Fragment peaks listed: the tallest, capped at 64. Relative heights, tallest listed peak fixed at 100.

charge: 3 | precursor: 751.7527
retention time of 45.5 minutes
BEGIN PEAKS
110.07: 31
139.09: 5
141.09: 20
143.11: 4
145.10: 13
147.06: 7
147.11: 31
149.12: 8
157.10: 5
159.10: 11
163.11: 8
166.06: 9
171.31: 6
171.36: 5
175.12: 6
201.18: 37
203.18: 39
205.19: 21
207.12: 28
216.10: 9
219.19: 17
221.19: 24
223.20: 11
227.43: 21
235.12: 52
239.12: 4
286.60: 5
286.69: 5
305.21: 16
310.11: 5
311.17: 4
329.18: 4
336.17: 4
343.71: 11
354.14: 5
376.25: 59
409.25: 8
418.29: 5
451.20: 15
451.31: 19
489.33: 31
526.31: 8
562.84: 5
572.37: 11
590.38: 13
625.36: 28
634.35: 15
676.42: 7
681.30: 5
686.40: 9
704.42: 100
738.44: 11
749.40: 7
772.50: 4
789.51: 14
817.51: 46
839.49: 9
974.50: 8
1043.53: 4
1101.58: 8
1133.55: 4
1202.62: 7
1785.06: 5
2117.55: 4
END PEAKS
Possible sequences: {"[+304.2054]-ALTNLPHTDFTLC[+71.0371]K[+304.2054]": "90%"}
PTMs: an iTRAQ 8-plex tag on the N-terminus, propionamide on C13 and an iTRAQ 8-plex tag on K14
Chemical formula: C87[13C]14H165N25[15N]2O28S
Theoretical neutral mass: 2252.2448 Da
Bond coverage: 12 of 13
Protein match: Eukaryotic translation initiation factor 3 subunit K (EIF3K, A0A8C2R6H3)
Protein positions: 172-185
Species: Capra hircus
Measured neutral mass: 2252.236 Da
Annotation: 451.31 y_1, 625.36 y_2, 738.44 y_3, 839.49 y_4, 1101.58 y_6, 1202.62 y_7, 376.25 b_1, 489.33 b_2, 590.38 b_3, 704.42 b_4, 817.51 b_5, 526.31 b_7++, 634.35 b_9++, 572.37 b_3-H2O, 686.40 b_4-H2O, 749.40 b_11-H2O++, 676.42 a_4, 329.18 int. LTN, 354.14 int. HTD, 110.07 immonium H, 305.21 cleaved tag

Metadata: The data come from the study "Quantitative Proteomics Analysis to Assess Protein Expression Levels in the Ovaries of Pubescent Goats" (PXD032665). Sample species: Capra hircus. Sample conditions: strain: Anhui white goat; material: ovary; itraq mix: prepubertal and pubertal ovaries. Digestion enzyme: trypsin. Mass spectrometer used: Q Exactive HF.